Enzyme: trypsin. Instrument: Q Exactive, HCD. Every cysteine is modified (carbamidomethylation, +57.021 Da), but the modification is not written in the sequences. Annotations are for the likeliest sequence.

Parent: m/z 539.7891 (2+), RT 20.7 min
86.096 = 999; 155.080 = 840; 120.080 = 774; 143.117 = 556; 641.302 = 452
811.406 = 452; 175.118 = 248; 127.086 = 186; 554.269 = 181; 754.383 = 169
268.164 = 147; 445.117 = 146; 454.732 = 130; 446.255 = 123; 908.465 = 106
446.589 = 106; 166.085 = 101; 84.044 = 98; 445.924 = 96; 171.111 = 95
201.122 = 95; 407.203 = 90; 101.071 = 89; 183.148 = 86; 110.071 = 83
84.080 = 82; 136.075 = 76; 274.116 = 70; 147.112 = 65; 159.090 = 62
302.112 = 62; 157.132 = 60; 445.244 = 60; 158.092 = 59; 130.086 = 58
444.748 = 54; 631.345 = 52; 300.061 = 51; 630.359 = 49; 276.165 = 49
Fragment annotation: 175.118 [y1 +R], 276.165 [y2 +T], 407.203 [y3 +M], 554.269 [y4 +F], 641.302 [y5 +S], 754.383 [y6 +L], 811.406 [y7 +G], 908.465 [y8 +P], 454.732 [y8²⁺], 171.111 [b2 +GI], 268.164 [b3 +P], 158.092 [y1-NH3], 143.117 [a2], 127.086 [int(PG-CO)], 155.080 [int(PG)], 201.122 [int(LS)], 86.096 [L/I immonium], 120.080 [F immonium]
Candidate: GIPGLSFMTR
Est. probability: 99%
Modified residues: none
Formula: C48H79N13O13S
Precursor mass error: -0.4 ppm
Matched intensity: 77%
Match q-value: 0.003
Residues whose order the peaks leave open: G1-I2